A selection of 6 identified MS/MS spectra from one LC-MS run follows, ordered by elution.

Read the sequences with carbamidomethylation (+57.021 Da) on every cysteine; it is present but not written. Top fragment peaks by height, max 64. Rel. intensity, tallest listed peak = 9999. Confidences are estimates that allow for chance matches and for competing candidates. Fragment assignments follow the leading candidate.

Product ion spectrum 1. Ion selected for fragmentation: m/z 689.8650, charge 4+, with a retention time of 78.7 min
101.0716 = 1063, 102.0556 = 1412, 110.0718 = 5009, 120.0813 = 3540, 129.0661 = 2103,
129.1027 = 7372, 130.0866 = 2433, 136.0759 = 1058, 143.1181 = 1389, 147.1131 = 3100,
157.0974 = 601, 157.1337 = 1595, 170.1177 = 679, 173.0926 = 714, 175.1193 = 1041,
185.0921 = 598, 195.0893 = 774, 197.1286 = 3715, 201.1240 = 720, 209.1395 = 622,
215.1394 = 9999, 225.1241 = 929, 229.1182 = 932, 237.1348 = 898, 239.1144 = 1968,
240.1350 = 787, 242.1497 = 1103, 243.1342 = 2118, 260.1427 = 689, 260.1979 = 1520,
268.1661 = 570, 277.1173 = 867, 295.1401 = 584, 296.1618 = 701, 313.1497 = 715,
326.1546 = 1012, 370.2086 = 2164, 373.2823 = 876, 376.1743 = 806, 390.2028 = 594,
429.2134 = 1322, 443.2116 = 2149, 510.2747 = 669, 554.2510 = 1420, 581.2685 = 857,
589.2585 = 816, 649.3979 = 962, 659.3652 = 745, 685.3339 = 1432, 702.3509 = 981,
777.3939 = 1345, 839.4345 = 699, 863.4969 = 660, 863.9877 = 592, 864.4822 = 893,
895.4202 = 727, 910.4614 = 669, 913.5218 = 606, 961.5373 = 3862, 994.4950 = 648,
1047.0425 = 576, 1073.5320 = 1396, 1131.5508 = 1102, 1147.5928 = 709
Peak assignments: 147.1131 y1; 260.1979 y2; 373.2823 y3; 649.3979 y5; 864.4822 y7; 961.5373 y8; 1147.5928 y10; 777.3939 y20 3+; 243.1342 b2; 129.1027 y1-H2O; 130.0866 y1-NH3; 225.1241 b2-H2O; 296.1618 b3-H2O; 102.0556 a1; 215.1394 a2; 157.0974 int(PS-CO); 185.0921 int(PS); 195.0893 int(GH); 209.1395 int(HV-CO); 237.1348 int(HV); 239.1144 int(TH); 277.1173 int(FE); 295.1401 int(PSQ-H2O); 313.1497 int(PSQ); 376.1743 int(THH); 390.2028 int(FEL); 589.2585 int(PSQFE); 702.3509 int(PSQFEL); 101.0716 imm(Q); 110.0718 imm(H); 120.0813 imm(F)
Possible peptides:
1. EIAITHHVKEGHEKADPSQFELLK [strong, 90%]
Protein's organism: Homo sapiens
Observed mass: 2755.431 Da

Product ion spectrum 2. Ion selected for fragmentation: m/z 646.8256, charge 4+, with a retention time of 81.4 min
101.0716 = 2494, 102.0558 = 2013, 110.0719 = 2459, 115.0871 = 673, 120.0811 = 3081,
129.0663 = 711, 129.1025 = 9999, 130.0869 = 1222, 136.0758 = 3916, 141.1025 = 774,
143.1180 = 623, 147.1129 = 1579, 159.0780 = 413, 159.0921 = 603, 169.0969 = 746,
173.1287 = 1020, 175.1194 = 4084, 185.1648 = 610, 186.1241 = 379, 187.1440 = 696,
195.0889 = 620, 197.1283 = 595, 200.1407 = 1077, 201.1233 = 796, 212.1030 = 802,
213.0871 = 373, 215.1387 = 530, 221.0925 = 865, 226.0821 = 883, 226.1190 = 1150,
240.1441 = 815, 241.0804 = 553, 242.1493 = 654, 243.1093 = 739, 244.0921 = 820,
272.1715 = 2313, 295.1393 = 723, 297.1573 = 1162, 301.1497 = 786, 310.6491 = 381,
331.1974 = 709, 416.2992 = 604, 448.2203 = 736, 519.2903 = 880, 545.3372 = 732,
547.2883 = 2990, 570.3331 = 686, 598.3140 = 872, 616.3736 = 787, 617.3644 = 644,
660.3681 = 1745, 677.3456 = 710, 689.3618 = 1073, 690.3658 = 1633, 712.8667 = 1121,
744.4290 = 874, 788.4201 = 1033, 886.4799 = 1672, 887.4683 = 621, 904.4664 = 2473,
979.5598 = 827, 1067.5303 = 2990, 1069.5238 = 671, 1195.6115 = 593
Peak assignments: 175.1194 y1; 416.2992 y3; 545.3372 y4; 616.3736 y5; 744.4290 y6; 904.4664 y7; 1067.5303 y8; 1195.6115 y9; 598.3140 y9 2+; 677.3456 y11 2+; 712.8667 y12 2+; 186.1241 b2; 301.1497 b3; 448.2203 b4; 547.2883 b5; 660.3681 b6; 788.4201 b7; 200.1407 y3-NH3 2+; 169.0969 b2-NH3; 519.2903 a5; 101.0716 imm(Q); 102.0558 imm(E); 120.0811 imm(F); 136.0758 imm(Y)
Possible peptides:
1. KGDFVLQNEEASAKYCQAELKR [very strong, 99%]
Protein's organism: Homo sapiens
Observed mass: 2583.273 Da

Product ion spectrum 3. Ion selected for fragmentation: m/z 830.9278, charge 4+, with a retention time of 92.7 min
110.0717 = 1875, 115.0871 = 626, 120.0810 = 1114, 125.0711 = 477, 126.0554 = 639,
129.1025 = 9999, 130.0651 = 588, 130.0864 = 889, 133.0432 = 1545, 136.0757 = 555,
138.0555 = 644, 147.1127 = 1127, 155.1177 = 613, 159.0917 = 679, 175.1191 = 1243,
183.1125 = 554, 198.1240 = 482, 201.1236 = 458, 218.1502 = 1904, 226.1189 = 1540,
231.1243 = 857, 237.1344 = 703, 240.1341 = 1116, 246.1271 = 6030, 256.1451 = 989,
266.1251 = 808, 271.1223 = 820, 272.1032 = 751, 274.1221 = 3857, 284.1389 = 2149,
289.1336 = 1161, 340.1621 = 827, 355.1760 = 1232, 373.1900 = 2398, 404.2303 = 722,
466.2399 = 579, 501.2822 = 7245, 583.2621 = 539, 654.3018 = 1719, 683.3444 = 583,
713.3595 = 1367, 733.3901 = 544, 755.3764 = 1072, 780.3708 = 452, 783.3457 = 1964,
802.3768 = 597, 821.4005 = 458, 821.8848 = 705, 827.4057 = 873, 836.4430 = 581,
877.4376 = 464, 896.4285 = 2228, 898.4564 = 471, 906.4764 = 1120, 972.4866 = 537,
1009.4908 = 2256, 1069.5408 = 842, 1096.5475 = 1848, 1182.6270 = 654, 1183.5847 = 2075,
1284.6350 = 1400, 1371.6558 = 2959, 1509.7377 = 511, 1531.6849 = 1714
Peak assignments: 147.1127 y1; 218.1502 y2; 404.2303 y3; 501.2822 y4; 713.3595 y6; 827.4057 y7; 1069.5408 y10; 1284.6350 y12; 1509.7377 y14; 755.3764 y14 2+; 274.1221 b2; 373.1900 b3; 802.3768 b7; 972.4866 b9; 906.4764 b16 2+; 129.1025 y1-H2O; 130.0864 y1-NH3; 201.1236 y2-NH3; 355.1760 b3-H2O; 733.3901 b13-H2O 2+; 133.0432 a1; 246.1271 a2; 198.1240 int(PQ-CO); 226.1189 int(PQ); 256.1451 int(PW-CO); 266.1251 int(HQ); 284.1389 int(PW); 340.1621 int(PQN); 466.2399 int(HQTV); 110.0717 imm(H); 120.0810 imm(F); 159.0917 imm(W)
Possible peptides:
1. CLVEKGDVAFVKHQTVPQNTGGKNPDPWAK [strong, 90%]
Protein's organism: Homo sapiens
Observed mass: 3319.682 Da

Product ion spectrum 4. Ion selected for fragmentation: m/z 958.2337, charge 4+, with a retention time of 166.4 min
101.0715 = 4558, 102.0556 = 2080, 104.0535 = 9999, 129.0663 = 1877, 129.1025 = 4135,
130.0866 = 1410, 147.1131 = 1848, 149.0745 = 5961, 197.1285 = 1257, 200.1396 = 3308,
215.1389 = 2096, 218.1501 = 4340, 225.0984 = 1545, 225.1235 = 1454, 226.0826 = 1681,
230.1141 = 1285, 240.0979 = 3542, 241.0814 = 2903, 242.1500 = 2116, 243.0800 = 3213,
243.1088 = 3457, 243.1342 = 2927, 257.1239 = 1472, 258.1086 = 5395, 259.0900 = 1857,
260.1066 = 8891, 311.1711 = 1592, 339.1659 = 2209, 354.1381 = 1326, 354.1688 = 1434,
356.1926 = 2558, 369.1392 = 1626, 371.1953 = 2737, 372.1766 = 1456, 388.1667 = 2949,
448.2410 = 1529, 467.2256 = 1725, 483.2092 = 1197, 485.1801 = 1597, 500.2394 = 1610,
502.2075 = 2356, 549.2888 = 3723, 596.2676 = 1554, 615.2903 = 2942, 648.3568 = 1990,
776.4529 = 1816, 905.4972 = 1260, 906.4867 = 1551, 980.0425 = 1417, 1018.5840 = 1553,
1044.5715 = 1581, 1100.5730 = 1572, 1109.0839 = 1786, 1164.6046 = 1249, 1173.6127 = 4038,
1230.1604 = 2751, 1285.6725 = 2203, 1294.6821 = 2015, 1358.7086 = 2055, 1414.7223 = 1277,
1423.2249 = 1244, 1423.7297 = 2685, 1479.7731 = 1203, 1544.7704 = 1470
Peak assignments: 147.1131 y1; 218.1501 y2; 448.2410 y4; 549.2888 y5; 648.3568 y6; 776.4529 y7; 905.4972 y8; 1018.5840 y9; 980.0425 y17 2+; 1044.5715 y18 2+; 1109.0839 y19 2+; 1173.6127 y20 2+; 1230.1604 y21 2+; 1358.7086 y23 2+; 1423.2249 y24 2+; 1479.7731 y25 2+; 260.1066 b2; 388.1667 b3; 502.2075 b4; 615.2903 b5; 129.1025 y1-H2O; 130.0866 y1-NH3; 200.1396 y2-H2O; 1100.5730 y19-NH3 2+; 1164.6046 y20-H2O 2+; 1285.6725 y22-NH3 2+; 1414.7223 y24-NH3 2+; 243.0800 b2-NH3; 485.1801 b4-NH3; 215.1389 int(EL-CO); 225.1235 int(EL-H2O); 230.1141 int(QE-CO); 240.0979 int(QE-H2O); 242.1500 int(IQ); 243.1088 int(QN); 243.1342 int(EL); 257.1239 int(QQ); 258.1086 int(QE); 354.1688 int(ELE-H2O); 356.1926 int(QNI); 371.1953 int(IQE); 372.1766 int(ELE); 500.2394 int(QELE); 101.0715 imm(Q); 102.0556 imm(E); 104.0535 imm(M); 1423.7297 y24 2+ iso1
Possible peptides:
1. MQQNIQELEEQLEEEESARQKLQLEKVTTEAK [very strong, 99%]
Protein's organism: Homo sapiens
Observed mass: 3828.906 Da

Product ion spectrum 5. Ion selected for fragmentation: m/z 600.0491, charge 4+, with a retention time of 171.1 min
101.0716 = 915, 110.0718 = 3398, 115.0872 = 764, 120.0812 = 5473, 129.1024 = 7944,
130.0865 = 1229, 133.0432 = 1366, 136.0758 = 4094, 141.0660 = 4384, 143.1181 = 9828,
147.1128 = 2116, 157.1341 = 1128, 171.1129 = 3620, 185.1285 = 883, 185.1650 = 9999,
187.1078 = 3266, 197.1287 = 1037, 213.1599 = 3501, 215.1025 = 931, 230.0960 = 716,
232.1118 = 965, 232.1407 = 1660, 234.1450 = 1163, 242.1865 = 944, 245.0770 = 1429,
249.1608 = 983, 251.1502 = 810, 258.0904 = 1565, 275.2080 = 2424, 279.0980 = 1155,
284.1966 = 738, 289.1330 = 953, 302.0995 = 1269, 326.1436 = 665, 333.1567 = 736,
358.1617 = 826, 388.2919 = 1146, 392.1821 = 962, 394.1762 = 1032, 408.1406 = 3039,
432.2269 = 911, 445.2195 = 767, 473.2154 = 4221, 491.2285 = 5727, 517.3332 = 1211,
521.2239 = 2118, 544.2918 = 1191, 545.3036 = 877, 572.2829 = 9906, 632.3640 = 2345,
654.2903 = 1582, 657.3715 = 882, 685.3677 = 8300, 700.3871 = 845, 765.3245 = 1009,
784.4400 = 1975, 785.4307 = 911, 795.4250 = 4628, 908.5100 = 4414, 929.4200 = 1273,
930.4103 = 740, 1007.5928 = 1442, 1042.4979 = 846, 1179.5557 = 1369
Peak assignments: 147.1128 y1; 234.1450 y2; 394.1762 y3; 491.2285 y4; 654.2903 y5; 929.4200 y7; 1042.4979 y8; 1179.5557 y9; 213.1599 b2; 284.1966 b3; 129.1024 y1-H2O; 130.0865 y1-NH3; 473.2154 y4-H2O; 765.3245 y6-NH3; 185.1650 a2; 302.0995 int(ADD); 101.0716 imm(Q); 110.0718 imm(H); 120.0812 imm(F); 133.0432 imm(C(cam)); 136.0758 imm(Y)
Possible peptides:
1. VIAVADDFCKVHLFQYPCSK [very strong, 99%]
Protein's organism: Homo sapiens
Observed mass: 2396.167 Da

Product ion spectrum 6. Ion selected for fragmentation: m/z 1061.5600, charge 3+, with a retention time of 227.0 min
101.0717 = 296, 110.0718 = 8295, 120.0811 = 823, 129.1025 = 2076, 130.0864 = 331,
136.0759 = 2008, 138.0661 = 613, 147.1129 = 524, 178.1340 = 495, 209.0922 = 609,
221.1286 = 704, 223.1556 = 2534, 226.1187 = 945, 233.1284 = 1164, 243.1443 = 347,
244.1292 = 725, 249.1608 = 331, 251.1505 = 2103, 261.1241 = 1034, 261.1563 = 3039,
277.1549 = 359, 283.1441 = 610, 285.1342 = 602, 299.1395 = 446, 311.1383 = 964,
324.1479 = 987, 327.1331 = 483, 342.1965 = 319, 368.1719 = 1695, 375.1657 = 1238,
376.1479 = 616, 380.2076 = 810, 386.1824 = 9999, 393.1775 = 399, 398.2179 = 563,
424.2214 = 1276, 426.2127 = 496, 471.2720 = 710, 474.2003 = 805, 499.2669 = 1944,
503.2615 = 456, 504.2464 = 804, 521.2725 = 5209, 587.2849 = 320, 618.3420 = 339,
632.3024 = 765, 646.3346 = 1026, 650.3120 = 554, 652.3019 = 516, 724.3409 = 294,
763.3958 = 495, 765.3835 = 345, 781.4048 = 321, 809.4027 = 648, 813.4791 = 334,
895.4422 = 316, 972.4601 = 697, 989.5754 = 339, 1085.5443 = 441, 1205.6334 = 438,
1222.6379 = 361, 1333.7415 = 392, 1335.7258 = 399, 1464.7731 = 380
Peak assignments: 147.1129 y1; 261.1563 y2; 424.2214 y3; 521.2725 y4; 650.3120 y5; 763.3958 y6; 989.5754 y8; 1205.6334 y10; 1333.7415 y11; 386.1824 b3; 499.2669 b4; 646.3346 b5; 809.4027 b6; 972.4601 b7; 1085.5443 b8; 129.1025 y1-H2O; 130.0864 y1-NH3; 243.1443 y2-H2O; 244.1292 y2-NH3; 503.2615 y4-H2O; 504.2464 y4-NH3; 632.3024 y5-H2O; 368.1719 b3-H2O; 221.1286 a2; 471.2720 a4; 618.3420 a5; 781.4048 a6; 223.1556 int(HI-CO); 233.1284 int(PY-CO); 249.1608 int(YL-CO); 251.1505 int(HI); 261.1241 int(PY); 277.1549 int(YL); 283.1441 int(FY-CO); 285.1342 int(FH); 299.1395 int(YY-CO); 311.1383 int(FY); 327.1331 int(YY); 375.1657 int(PYN); 398.2179 int(FHI); 474.2003 int(FYY); 587.2849 int(IFYY); 110.0718 imm(H); 120.0811 imm(F); 136.0759 imm(Y)
Possible peptides:
1. TFHIFYYLLSGAGEHLKTDLLLEPYNK [very strong, 99%]
Protein's organism: Homo sapiens
Observed mass: 3181.658 Da

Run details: The sample material stems from Homo sapiens. Sample conditions: material: peripheral blood mononuclear cells; treatment: inflammatory stimulation; extract: cytoplasmic protein fraction; method: Q Exactive, shotgun LC-MS/MS. The sample was digested using trypsin. Fragmentation mode: HCD.